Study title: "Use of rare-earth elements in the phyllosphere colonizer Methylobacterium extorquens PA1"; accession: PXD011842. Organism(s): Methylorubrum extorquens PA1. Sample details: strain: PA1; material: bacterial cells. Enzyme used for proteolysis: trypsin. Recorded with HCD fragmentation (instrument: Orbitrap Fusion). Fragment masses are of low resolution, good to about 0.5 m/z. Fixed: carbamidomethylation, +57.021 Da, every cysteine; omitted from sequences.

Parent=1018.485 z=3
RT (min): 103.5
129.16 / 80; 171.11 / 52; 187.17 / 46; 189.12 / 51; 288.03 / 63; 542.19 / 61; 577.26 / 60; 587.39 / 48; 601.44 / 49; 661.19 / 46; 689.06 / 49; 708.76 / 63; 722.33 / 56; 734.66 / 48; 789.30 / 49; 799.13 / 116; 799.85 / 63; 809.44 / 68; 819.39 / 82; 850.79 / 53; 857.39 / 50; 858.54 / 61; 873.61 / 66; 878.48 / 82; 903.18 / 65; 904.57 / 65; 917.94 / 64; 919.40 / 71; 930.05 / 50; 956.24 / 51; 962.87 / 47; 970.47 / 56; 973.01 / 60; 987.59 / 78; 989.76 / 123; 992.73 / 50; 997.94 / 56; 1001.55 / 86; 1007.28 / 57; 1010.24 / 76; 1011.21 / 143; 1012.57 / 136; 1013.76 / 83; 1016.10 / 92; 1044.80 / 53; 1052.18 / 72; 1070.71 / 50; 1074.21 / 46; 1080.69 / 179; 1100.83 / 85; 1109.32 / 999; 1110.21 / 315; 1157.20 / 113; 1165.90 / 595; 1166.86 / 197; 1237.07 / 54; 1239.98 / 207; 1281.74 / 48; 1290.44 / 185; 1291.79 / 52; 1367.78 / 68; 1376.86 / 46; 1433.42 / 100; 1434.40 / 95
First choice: STN[Deamidated]GDTFLGGEDFDNRVVEYLTAEFKK
Probability: 0.65
Competing matches: STNGDTFLGGEDFDN[Deamidated]RVVEYLTAEFKK (prob. 0.10); none of these (prob. 0.25)
The doubt is over which residue is modified.
Marked peaks (top candidate):
129.16 / 80 "?"; 171.11 / 52 "b2-H2O"; 187.17 / 46 "?"; 189.12 / 51 "b2"; 288.03 / 63 "?"; 542.19 / 61 "?"; 577.26 / 60 "b6"; 587.39 / 48 "?"; 601.44 / 49 "?"; 661.19 / 46 "?"; 689.06 / 49 "?"; 708.76 / 63 "?"; 722.33 / 56 "?"; 734.66 / 48 "?"; 789.30 / 49 "?"; 799.13 / 116 "y13(2+)"; 799.85 / 63 "?"; 809.44 / 68 "?"; 819.39 / 82 "b8-H2O or y7-NH3"; 850.79 / 53 "?"; 857.39 / 50 "?"; 858.54 / 61 "?"; 873.61 / 66 "?"; 878.48 / 82 "?"; 903.18 / 65 "?"; 904.57 / 65 "?"; 917.94 / 64 "?"; 919.40 / 71 "?"; 930.05 / 50 "y15(2+)"; 956.24 / 51 "?"; 962.87 / 47 "?"; 970.47 / 56 "?"; 973.01 / 60 "?"; 987.59 / 78 "y16(2+)"; 989.76 / 123 "y26(3+)"; 992.73 / 50 "?"; 997.94 / 56 "?"; 1001.55 / 86 "?"; 1007.28 / 57 "?"; 1010.24 / 76 "?"; 1011.21 / 143 "?"; 1012.57 / 136 "precursor-H2O(3+)"; 1013.76 / 83 "?"; 1016.10 / 92 "?"; 1044.80 / 53 "?"; 1052.18 / 72 "y17(2+)"; 1070.71 / 50 "?"; 1074.21 / 46 "?"; 1080.69 / 179 "y18(2+)"; 1100.83 / 85 "?"; 1109.32 / 999 "y19(2+)"; 1110.21 / 315 "?"; 1157.20 / 113 "b21-H2O(2+) or y20-NH3(2+)"; 1165.90 / 595 "y20(2+) or b21(2+)"; 1166.86 / 197 "?"; 1237.07 / 54 "?"; 1239.98 / 207 "?"; 1281.74 / 48 "?"; 1290.44 / 185 "?"; 1291.79 / 52 "?"; 1367.78 / 68 "?"; 1376.86 / 46 "?"; 1433.42 / 100 "y25(2+)"; 1434.40 / 95 "?"